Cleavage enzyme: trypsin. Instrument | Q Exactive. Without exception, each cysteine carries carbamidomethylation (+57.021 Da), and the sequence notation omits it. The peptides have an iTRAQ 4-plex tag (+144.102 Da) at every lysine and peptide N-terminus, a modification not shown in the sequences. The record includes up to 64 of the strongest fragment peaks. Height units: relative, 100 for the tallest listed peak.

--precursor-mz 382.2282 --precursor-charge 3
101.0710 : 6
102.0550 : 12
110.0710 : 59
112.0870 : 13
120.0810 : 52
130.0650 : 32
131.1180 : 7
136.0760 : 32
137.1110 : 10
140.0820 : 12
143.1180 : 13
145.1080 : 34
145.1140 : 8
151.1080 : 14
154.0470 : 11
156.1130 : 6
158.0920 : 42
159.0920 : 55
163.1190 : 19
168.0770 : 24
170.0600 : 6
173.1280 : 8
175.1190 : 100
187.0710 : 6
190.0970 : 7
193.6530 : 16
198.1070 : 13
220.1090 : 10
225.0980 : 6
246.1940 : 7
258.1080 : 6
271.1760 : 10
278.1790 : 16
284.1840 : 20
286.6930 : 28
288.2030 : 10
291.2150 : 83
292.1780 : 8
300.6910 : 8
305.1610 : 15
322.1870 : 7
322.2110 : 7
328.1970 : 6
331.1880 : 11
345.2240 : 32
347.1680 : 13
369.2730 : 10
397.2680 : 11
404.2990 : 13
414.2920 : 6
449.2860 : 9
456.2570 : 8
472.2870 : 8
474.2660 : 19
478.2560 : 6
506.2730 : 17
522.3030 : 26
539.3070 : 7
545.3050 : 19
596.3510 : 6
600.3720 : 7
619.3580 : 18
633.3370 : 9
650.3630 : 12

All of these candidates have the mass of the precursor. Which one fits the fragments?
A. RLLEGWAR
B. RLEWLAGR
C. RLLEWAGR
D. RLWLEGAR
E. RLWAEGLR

E, peptide RLWAEGLR. Matched b and y ions by option: 3 for A, 3 for B, 3 for C, 6 for D and 9 for E.

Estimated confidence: near certain
Ions assigned: 175.1190 = y1, 288.2030 = y2, 345.2240 = y3, 474.2660 = y4, 545.3050 = y5, 151.1080 = b1++, 414.2920 = b2, 600.3720 = b3, 300.6910 = b3++, 158.0920 = y1-NH3, 271.1760 = y2-NH3, 328.1970 = y3-NH3, 456.2570 = y4-H2O, 397.2680 = b2-NH3, 292.1780 = b3-NH3++, 258.1080 = internal AEG, 102.0550 = imm E, 112.0870 = imm R-NH3, 159.0920 = imm W, 145.1080 = tag ion